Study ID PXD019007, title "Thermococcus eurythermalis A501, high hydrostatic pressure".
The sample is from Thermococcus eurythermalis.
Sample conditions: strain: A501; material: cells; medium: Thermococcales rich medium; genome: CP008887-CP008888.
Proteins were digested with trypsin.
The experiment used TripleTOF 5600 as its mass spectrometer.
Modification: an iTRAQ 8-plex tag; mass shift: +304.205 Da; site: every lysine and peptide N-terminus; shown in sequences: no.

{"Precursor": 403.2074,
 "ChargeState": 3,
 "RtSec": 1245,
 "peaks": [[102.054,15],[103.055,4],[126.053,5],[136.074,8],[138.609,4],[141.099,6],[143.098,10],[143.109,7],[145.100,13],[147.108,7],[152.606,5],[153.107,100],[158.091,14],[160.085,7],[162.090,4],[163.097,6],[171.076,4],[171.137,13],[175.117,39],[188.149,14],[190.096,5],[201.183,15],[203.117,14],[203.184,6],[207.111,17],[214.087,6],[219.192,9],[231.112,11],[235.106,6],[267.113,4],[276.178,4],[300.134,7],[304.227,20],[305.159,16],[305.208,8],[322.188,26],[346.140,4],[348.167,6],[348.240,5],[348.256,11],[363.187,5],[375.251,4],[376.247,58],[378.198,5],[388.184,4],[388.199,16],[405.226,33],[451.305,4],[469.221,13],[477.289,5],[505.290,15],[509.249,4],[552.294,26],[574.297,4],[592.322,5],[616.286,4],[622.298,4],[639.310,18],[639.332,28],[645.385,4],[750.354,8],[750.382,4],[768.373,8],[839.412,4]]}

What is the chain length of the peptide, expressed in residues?
7 residues in total.

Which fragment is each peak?
175.117 (y1 +R) | 322.188 (y2 +F) | 469.221 (y3 +M(ox)) | 616.286 (y4 +F) | 376.247 (b1 +A) | 505.290 (b2 +E) | 592.322 (b3 +S) | 158.091 (y1-NH3) | 305.159 (y2-NH3) | 405.226 (y3-CH4SO) | 552.294 (y4-CH4SO) | 300.134 (y4-NH3 2+) | 348.256 (a1) | 477.289 (a2) | 102.054 (imm(E))

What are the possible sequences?
- AESFM(ox)FR (0.99)

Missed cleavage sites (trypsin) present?
Zero.

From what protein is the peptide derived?
S-methyl-5'-thioadenosine phosphorylase (mtnP, A0A097QS34), residues 166 to 172.

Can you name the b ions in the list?
b1, b2 and b3.

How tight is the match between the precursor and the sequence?
Using the theoretical m/z of 403.2076, one obtains an error of -0.5 ppm.